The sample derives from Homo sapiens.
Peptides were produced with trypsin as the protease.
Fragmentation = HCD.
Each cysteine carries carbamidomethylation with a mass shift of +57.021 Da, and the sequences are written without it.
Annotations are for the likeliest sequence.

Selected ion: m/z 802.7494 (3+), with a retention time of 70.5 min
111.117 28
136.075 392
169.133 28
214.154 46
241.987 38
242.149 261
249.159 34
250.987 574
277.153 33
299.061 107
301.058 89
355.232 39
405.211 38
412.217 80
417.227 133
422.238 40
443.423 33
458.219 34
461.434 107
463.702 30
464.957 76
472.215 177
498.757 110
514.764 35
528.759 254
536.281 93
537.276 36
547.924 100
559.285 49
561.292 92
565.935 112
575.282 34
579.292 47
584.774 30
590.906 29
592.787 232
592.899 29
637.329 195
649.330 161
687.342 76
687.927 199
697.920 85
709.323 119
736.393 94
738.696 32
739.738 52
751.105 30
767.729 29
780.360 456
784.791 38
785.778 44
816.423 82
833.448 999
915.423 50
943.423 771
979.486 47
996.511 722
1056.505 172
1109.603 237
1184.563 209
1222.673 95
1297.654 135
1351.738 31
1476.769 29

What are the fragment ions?
136.075 is Imm-Y | 214.154 is IQ-CO internal | 242.149 is IQ internal | 249.159 is YI-CO internal | 277.153 is YI internal | 355.232 is IQL internal | 405.211 is y_3-NH3 | 412.217 is PVTN internal | 417.227 is y_7 2+ | 422.238 is y_3 | 463.702 is b_9-NH3 2+ | 472.215 is b_9 2+ | 498.757 is y_8 2+ | 528.759 is b_10 2+ | 536.281 is y_4 | 559.285 is PVTNF internal | 592.787 is b_11 2+ | 637.329 is y_5 | 649.330 is b_12 2+ | 687.342 is PVTNFQ internal | 709.323 is b_7 | 736.393 is y_6 | 780.360 is b_8 | 816.423 is y_7-NH3 | 833.448 is y_7 | 915.423 is a_9 | 943.423 is b_9 | 979.486 is y_8-NH3 | 996.511 is y_8 | 1056.505 is b_10 | 1109.603 is y_9 | 1184.563 is b_11 | 1222.673 is y_10 | 1297.654 is b_12

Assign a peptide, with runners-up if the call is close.
- NTHGIDAAYIQLIYPVTNFQK [99%]

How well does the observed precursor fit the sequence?
From the calculated m/z, 802.7533, an error of -4.8 ppm follows.